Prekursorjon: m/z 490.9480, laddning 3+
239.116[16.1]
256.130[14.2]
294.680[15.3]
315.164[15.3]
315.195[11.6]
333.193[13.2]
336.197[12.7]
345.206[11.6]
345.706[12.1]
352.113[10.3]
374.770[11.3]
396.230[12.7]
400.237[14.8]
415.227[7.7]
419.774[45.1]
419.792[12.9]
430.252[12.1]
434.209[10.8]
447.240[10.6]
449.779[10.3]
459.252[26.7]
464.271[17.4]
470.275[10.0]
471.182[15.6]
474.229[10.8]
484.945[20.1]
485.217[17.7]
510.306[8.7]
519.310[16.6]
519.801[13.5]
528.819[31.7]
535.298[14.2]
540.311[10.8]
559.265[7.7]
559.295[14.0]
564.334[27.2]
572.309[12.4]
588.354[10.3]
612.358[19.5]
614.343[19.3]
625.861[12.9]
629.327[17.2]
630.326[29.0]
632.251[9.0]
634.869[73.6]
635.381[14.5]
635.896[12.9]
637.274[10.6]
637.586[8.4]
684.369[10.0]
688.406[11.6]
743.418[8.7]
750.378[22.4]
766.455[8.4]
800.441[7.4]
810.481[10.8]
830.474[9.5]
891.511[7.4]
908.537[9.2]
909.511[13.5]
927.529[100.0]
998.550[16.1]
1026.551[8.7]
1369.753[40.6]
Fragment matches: [(459.252, "y5+"), (688.406, "y7+ +TK"), (830.474, "y9+ +AA"), (927.529, "y10+ +P"), (464.271, "y10++"), (634.869, "y14++"), (1369.753, "y15+ +T"), (614.343, "b14++"), (909.511, "y10-H2O+"), (519.310, "y11-H2O++"), (519.801, "y11-NH3++"), (625.861, "y14-H2O++"), (256.130, "b3-H2O+"), (484.945, "parent-H2O+++")]
Leading candidate: TTAAAKPAATKSGAPK
Posterior probability: 90%
Mods: none | Calculated mass: 1469.8202 Da | Precursor error: +1.3 ppm | Matched intensity: 36% | Bond coverage: 7 of 15 | Taxon: Brucella abortus | Precursor neutral mass: 1469.822 Da | Order not fixed by the main ion series: A3-K6, T10-K11, S12-A14, P15-K16

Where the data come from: The analysed material came from Brucella abortus. Experimental condition: material: cell lysate; extract: Strep-tag affinity pull-down of MpcA (MagStrep XT beads). Peptides were produced with trypsin as the protease. Instrument of acquisition: timsTOF Pro.